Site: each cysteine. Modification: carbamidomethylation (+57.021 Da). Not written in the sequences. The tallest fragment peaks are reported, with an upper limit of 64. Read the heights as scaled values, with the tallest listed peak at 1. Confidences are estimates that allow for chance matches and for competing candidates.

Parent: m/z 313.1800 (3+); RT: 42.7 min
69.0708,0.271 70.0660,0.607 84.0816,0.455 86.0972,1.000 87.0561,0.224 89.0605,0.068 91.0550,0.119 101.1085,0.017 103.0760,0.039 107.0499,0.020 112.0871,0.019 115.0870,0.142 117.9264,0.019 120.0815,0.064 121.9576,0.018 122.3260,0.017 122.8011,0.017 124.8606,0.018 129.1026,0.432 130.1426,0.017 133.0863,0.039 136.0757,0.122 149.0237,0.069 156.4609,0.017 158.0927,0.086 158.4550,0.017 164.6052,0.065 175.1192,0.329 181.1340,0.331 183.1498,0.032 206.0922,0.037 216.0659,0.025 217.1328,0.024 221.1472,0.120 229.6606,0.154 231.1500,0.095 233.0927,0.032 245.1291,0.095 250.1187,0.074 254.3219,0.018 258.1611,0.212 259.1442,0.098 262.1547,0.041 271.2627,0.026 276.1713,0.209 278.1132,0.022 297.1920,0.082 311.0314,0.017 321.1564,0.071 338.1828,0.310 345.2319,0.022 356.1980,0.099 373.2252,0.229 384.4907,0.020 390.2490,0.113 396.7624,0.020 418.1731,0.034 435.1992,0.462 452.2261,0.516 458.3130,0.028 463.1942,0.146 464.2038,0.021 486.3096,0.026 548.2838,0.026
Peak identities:
| m/z | ion |
|---|---|
| 175.12 | y1 +R |
| 338.18 | y2 +Y |
| 452.23 | y3 +N |
| 276.17 | b2 +KF |
| 373.23 | b3 +P |
| 486.31 | b4 +I |
| 158.09 | y1-NH3 |
| 321.16 | y2-NH3 |
| 435.20 | y3-NH3 |
| 548.28 | y4-NH3 |
| 258.16 | b2-H2O |
| 259.14 | b2-NH3 |
| 356.20 | b3-NH3 |
| 101.11 | a1 |
| 345.23 | a3 |
| 458.31 | a4 |
| 217.13 | int. FP-CO |
| 245.13 | int. FP |
| 250.12 | int. NY-CO |
| 278.11 | int. NY |
| 70.07 | P immonium |
| 84.08 | K-NH3 immonium |
| 86.10 | L/I immonium |
| 87.06 | N immonium |
| 112.09 | R-NH3 immonium |
| 120.08 | F immonium |
| 136.08 | Y immonium |
Assignment: KFPINYR
Estimated confidence: confident, 99%
Modified residues: none
Molecular formula: C45H68N12O10
Cleavages seen: 5 of 6
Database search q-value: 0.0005
Protein: Fumarate reductase cytochrome b subunit (frdC, O06912)
Stretches of unproven order: K1-F2

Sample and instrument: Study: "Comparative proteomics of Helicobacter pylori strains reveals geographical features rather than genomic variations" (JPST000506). Experimental condition: organism: Helicobacter pylori. The protease here was trypsin.